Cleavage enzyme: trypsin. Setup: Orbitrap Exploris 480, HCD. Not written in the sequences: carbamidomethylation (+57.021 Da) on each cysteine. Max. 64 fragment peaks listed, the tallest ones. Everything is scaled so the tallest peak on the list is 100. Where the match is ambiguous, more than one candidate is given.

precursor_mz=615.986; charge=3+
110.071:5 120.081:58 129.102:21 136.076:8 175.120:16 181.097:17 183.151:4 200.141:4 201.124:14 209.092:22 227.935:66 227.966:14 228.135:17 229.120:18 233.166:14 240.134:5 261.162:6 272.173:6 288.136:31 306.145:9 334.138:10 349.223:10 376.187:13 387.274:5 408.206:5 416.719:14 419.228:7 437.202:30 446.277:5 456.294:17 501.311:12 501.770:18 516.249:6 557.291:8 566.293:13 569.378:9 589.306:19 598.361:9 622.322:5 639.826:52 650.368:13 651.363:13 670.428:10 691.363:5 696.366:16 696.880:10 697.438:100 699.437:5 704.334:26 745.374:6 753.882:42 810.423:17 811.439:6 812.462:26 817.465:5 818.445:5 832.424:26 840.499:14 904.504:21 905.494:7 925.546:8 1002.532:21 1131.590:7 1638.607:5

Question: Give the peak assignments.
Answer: y1 +R (175.12), y5 (589.31), y6 +D (704.33), y7 +K (832.42), y7 2+ (416.72), y9 +GI (1002.53), y9 2+ (501.77), y10 2+ +E (566.29), y11 2+ +F (639.83), y12 2+ +I (696.37), y13 2+ +D (753.88), y14 2+ +I (810.42), y7-NH3 2+ (408.21), y10-H2O 2+ (557.29), y13-NH3 2+ (745.37), b2-H2O (209.09), b4-H2O (437.20), ID-CO internal (201.12), ID internal (229.12), IF-CO internal (233.17), IF internal (261.16), FEG internal (334.14), DIF internal (376.19), imm(F) (120.08)

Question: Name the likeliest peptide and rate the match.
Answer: EPIDIFEGIKDSQAQR [secure, 99%]
Likely interfering peptide: GGIVSM[+15.9949]TLPIAR/2 at m/z 615.85, with b3 (228.14), y4 (456.29), y5 (569.38), y6 (670.43), y7 (817.47)